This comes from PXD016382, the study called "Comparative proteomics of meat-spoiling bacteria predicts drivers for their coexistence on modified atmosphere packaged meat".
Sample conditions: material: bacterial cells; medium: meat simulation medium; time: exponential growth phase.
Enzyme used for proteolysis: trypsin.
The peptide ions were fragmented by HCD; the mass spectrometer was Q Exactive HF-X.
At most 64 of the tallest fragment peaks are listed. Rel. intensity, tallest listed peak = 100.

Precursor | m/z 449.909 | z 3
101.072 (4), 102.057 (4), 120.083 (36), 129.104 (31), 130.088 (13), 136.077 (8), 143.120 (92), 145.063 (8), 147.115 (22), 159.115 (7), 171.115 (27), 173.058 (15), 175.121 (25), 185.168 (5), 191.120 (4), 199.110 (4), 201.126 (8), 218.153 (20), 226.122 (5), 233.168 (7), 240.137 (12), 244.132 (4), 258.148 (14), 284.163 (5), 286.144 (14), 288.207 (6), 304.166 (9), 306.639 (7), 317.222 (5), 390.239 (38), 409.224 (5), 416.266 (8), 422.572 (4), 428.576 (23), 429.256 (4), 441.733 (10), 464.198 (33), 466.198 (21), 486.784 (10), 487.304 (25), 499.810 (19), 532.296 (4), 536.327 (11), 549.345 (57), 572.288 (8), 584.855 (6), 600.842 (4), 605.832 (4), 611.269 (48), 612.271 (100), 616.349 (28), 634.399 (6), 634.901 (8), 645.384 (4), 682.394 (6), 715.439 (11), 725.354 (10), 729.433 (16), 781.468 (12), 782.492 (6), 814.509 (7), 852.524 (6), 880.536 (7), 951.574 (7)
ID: M[Oxidation]DIDKLEAQIR 90%
Mods: oxidation on M1
Formula: C56H98N16O20S
Theoretical neutral mass: 1346.6864 Da
Explained intensity: 15%
Bond coverage: 8 of 10
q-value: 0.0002
Measured neutral mass: 1346.705 Da
Residues the ladder does not order: D2-I3, D4-K5
Fragment annotation: y5 = 616.349 | y4 = 487.304 | y1 = 175.121 | parent-CH4SO+++ = 428.576 | y6 = 729.433 | y8++ = 486.784 | y3 = 416.266 | y2 = 288.207 | y10++ = 600.842 | Imm-E = 102.057 | Imm-Q = 101.072